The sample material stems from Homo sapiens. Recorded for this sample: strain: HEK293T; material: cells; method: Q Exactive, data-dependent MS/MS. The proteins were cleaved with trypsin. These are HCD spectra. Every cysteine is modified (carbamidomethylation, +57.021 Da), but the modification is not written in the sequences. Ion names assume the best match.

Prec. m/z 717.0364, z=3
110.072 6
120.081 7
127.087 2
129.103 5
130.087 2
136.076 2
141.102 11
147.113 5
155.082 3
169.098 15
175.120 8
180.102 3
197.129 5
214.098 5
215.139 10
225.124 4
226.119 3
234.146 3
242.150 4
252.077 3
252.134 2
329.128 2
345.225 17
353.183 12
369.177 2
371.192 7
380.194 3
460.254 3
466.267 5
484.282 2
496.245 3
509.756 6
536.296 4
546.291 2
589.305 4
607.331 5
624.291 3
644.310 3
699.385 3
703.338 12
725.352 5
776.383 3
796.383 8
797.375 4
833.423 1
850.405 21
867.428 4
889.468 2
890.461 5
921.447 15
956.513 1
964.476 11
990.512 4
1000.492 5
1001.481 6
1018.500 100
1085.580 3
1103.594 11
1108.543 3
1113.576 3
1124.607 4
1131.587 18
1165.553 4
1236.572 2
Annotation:
mz,ion
175.120,y1
345.225,y3
460.254,y4
589.305,y5
703.338,y6
850.405,y7
921.447,y8
380.194,b3
536.296,b4
607.331,b5
833.423,b7
890.461,b8
1018.500,b9
509.756,b9(2+)
1131.587,b10
225.124,b2-H2O
1000.492,b9-H2O
1001.481,b9-NH3
1113.576,b10-H2O
215.139,a2
990.512,a9
1103.594,a10
141.102,internal AP-CO
169.098,internal AP
242.150,internal QL
110.072,imm H
120.081,imm F
Top candidate: ELHRAPEGQLPAFNEDGLR
Chance of being right: 90%
Other possibilities: none found
Mods: none
Calculated monoisotopic mass: 2148.0712 Da
Cleavages seen: 14 of 18
Protein: DNA replication complex GINS protein PSF1 (GINS1, Q14691)
Species: Homo sapiens
Measured neutral mass: 2148.087 Da